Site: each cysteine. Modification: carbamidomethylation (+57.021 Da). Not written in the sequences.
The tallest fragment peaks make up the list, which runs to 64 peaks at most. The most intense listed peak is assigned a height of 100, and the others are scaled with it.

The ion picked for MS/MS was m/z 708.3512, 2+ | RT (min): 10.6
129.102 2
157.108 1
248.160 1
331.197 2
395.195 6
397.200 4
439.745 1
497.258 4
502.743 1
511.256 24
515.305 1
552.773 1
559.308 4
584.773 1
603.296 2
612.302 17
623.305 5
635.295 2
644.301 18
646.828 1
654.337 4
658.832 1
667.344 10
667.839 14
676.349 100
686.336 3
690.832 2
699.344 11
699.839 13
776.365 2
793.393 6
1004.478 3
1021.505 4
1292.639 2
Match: RTTRYDIDM(ox)TK (prob. 0.99)
Elemental formula: C58H98N18O21S
Mass error: +0.3 ppm
Matched intensity: 70%
Cleavages seen: 5 of 10
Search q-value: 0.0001
Organism: Homo sapiens
Interpreted peaks:
129.102 2 y1-H2O
157.108 1 n/a
248.160 1 y2
331.197 2 y3-CH4SO
395.195 6 y3
397.200 4 b6++
439.745 1 n/a
497.258 4 n/a
502.743 1 b8-NH3++
511.256 24 b8++
515.305 1 b4
552.773 1 n/a
559.308 4 y5-CH4SO
584.773 1 b9++
603.296 2 n/a
612.302 17 n/a
623.305 5 y5
635.295 2 b10++
644.301 18 n/a
646.828 1 n/a
654.337 4 n/a
658.832 1 n/a
667.344 10 n/a
667.839 14 n/a
676.349 100 p-CH4SO++
686.336 3 n/a
690.832 2 n/a
699.344 11 p-H2O++
699.839 13 p-NH3++
776.365 2 b6-NH3
793.393 6 b6
1004.478 3 b8-NH3
1021.505 4 b8
1292.639 2 n/a

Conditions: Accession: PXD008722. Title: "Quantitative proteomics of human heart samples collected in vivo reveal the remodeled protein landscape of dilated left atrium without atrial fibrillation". The sample derives from Homo sapiens. Experimental condition: material: right atrium biopsy; clinical group: mitral valve regurgitation; fraction: 3. The digesting enzyme was trypsin. The instrument in this experiment was Q Exactive; ions were fragmented by HCD.